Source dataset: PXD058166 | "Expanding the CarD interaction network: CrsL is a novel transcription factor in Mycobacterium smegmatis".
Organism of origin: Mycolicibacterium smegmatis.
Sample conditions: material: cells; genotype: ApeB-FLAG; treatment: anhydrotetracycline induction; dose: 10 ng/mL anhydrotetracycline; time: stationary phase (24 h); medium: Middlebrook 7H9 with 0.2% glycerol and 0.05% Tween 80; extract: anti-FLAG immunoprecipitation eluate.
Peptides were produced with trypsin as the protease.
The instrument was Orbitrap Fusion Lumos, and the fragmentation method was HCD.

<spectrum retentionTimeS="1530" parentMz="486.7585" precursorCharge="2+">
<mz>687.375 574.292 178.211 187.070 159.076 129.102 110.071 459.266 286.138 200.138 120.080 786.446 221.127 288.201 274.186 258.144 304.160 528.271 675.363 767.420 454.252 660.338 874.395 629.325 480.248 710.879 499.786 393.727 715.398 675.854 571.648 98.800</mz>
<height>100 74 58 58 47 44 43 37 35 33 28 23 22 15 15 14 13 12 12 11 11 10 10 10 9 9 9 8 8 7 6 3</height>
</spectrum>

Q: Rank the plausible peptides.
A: DAVLDNAVR
P(correct): 0.99

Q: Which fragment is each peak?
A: 687.375: y6, 574.292: y5, 187.070: b2, 159.076: a2, 459.266: y4, 286.138: b3, 786.446: y7, 274.186: y2, 258.144: a3, 393.727: y7++

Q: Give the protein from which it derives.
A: Hydrolase, alpha/beta fold family protein (MSMEG_1352, A0QS51), residues 181 to 189.

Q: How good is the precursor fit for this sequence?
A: Theory gives m/z 486.7591; the error is then -1.2 ppm.

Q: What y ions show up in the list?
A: y2, y4, y5, y6 and y7.

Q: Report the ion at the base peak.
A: What appears at m/z 687.375 is y6, namely the last 6 residues (LDNAVR), charge 1+.